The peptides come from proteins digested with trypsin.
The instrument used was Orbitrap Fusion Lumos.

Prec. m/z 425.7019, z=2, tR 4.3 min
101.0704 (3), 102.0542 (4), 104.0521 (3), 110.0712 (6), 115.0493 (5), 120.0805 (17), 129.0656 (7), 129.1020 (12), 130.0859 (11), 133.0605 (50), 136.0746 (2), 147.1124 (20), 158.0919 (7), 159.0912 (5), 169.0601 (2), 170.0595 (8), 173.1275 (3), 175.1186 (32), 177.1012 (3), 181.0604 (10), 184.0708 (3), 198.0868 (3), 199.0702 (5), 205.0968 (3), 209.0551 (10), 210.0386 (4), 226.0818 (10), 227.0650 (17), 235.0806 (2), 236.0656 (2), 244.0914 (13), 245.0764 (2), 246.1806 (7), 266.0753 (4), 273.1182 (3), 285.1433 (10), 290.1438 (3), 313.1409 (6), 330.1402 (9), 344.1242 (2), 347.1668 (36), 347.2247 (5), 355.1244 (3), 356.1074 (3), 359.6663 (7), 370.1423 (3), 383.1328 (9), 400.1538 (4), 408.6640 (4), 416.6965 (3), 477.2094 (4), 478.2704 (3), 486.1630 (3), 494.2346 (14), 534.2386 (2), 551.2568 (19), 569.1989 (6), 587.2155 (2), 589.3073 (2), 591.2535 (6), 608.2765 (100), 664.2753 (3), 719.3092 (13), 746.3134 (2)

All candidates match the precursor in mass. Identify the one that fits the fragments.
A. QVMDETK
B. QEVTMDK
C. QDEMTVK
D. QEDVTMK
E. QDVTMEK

C

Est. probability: 99%
Matched peaks: a1 at 101.0704; imm. E at 102.0542; imm. M at 104.0521; y1-H2O at 129.1020; y1-NH3 at 130.0859; y1 at 147.1124; b2-H2O at 226.0818; b2-NH3 at 227.0650; b2 at 244.0914; y2 at 246.1806; y3 at 347.2247; b3-H2O at 355.1244; b3-NH3 at 356.1074; prec-H2O++ at 416.6965; y4 at 478.2704; b4-H2O at 486.1630; b5-H2O at 587.2155; y5-H2O at 589.3073